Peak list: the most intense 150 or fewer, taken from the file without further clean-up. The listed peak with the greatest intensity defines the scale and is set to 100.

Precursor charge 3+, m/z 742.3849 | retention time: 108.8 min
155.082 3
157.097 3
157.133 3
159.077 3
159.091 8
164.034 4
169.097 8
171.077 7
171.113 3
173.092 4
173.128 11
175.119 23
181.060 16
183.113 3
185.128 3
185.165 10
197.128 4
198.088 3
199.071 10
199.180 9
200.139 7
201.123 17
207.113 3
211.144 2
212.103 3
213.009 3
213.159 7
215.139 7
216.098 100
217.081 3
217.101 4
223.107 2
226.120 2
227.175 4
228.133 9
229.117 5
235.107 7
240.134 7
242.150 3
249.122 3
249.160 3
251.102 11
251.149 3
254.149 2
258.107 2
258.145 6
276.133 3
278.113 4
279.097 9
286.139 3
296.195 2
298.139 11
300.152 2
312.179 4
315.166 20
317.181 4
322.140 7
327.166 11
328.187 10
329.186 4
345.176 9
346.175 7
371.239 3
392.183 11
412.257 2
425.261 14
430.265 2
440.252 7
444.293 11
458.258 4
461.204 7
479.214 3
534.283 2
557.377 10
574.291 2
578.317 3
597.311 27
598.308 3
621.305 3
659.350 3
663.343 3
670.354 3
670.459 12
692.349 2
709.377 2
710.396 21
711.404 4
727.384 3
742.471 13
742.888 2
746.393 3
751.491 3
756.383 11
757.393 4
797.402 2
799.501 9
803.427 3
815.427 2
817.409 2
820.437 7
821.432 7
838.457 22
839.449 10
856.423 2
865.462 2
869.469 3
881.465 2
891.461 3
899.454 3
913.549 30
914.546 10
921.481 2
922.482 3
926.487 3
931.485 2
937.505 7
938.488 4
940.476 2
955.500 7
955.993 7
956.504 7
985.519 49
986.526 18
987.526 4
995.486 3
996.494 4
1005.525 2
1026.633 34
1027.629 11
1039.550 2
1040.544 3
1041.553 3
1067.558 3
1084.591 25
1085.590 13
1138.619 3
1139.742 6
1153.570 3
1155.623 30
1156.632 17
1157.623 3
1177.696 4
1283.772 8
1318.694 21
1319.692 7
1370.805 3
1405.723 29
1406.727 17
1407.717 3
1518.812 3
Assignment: SQVLDYLSYAVFQLGDLHR as its M+1 isotope
Certainty: high, 90%
Close rivals: none
Chemical formula: C102H154N26O30; Monoisotopic mass: 2223.1324 Da; Cleavages seen: 14 of 18; From protein: Prolyl 4-hydroxylase subunit alpha-2 (P4HA2, O15460); Protein's organism: Homo sapiens; Measured neutral mass: 2224.133 Da (M+1 peak)
Ions assigned:
171.11 → internal AV
173.13 → internal LS-CO
175.12 → y1
183.11 → internal LS-H2O
185.17 → internal VL-CO
198.09 → b2-H2O
199.07 → b2-NH3
200.14 → internal QV-CO
201.12 → internal LS
207.11 → internal YA-CO
213.16 → internal VL
216.10 → b2
217.10 → b2 iso1
223.11 → internal SY-CO
228.13 → internal QV
229.12 → internal LD
235.11 → internal YA
242.15 → internal QL
251.10 → internal SY
251.15 → internal LH
276.13 → internal FQ
279.10 → internal DY
286.14 → internal LGD
298.14 → b3-NH3
312.18 → y2
315.17 → b3
322.14 → internal SYA
328.19 → internal VLD
392.18 → internal LDY
425.26 → y3
479.21 → internal DYLS
534.28 → y9-NH3^2
578.32 → y10^2
597.31 → y5
670.35 → y17^3
710.40 → y6
711.40 → y6 iso1
820.44 → y7-H2O
821.43 → y7-NH3
838.46 → y7
955.50 → y16^2
985.52 → y8
986.53 → y8 iso1
987.53 → y8 iso2
1067.56 → y9-NH3
1084.59 → y9
1085.59 → y9 iso1
1155.62 → y10
1156.63 → y10 iso1
1318.69 → y11
1319.69 → y11 iso1
1405.72 → y12
1406.73 → y12 iso1
1518.81 → y13

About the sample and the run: Taxon: Homo sapiens. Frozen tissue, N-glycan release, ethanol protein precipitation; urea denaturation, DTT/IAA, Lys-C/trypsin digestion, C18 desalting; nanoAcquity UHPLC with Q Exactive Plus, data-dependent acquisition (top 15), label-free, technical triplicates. Recorded for this sample: material: lung tissue; clinical group: lung adenocarcinoma tumor; method: nanoLC-MS/MS, Q Exactive Plus, data-dependent, label-free. Enzymatic digestion was performed using trypsin. Frag. method: HCD.